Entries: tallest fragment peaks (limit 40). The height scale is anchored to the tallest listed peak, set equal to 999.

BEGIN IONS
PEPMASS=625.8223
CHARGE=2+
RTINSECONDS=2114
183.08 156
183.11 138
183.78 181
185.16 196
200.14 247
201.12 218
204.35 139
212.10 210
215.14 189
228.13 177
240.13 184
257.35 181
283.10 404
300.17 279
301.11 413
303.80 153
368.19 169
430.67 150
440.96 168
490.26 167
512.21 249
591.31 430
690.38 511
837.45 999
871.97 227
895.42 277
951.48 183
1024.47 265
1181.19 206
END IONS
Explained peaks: 490.26 y5, 591.31 y6, 690.38 y7, 837.45 y8, 301.11 b3, 300.17 y3-H2O, 283.10 b3-H2O
Assignment: EGNIFVTATGNK
Conf.: 0.90
Competing matches: none close
Modified residues: none; Calculated monoisotopic mass: 1249.6303 Da; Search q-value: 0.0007; Protein: Adenosylhomocysteinase (ahcY, Q8KEG8)

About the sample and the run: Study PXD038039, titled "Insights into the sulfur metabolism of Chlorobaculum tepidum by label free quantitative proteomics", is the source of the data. The sample material stems from Chlorobaculum tepidum TLS. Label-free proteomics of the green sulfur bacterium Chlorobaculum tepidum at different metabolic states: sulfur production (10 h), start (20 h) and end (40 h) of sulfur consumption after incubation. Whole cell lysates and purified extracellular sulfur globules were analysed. Sample details: material: extracellular sulfur globules; time: 40 hours post incubation. Protease for the digest: trypsin. Fragmentation = HCD.